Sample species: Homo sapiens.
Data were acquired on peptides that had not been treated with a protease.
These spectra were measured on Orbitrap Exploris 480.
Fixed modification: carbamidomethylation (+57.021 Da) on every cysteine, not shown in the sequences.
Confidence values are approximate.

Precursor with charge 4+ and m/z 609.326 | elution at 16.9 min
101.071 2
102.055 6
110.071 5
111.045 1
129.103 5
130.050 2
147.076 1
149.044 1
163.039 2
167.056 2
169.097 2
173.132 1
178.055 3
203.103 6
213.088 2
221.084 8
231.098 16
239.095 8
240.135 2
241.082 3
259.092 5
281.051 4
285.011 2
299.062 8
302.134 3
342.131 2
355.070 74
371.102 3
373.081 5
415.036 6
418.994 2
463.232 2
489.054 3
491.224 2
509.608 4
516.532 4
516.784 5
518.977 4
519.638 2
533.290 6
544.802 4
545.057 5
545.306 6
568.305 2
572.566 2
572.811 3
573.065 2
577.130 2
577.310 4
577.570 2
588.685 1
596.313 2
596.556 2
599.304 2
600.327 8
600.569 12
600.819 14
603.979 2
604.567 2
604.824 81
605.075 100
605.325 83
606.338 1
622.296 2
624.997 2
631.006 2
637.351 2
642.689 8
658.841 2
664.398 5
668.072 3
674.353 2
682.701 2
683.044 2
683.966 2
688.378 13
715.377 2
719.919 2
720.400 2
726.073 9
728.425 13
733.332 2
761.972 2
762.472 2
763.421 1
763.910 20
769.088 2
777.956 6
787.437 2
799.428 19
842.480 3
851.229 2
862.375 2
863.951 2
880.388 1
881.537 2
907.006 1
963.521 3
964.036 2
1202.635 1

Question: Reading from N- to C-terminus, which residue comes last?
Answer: Glutamate (E).

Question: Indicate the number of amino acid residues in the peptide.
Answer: 19 amino acid residues.

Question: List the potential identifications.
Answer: EELHNQEVQKRKQLELRQE
Estimated confidence: firm, 99%
Close rivals: none in contention

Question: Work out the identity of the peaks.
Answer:
101.07	imm Q
102.06	a_1
110.07	imm H
130.05	y_1-H2O
231.10	a_2
241.08	b_2-H2O
259.09	b_2
491.22	b_4-H2O
516.53	y_16^4
516.78	y_16^4+i
518.98	y_12^3
544.80	y_17^4
545.06	y_17^4+i
545.31	y_4
604.82	precursor-H2O^4
605.08	precursor-NH3^4
605.33	precursor-NH3^4+i
642.69	y_15^3
664.40	y_10^2
674.35	y_5
688.38	y_16^3
719.92	y_11-NH3^2
720.40	b_17^3
726.07	y_17^3
728.43	y_11^2
733.33	b_6-H2O
769.09	y_18^3
777.96	y_12^2
787.44	y_6
842.48	y_13^2
862.38	b_7-H2O
880.39	b_7
963.52	y_15^2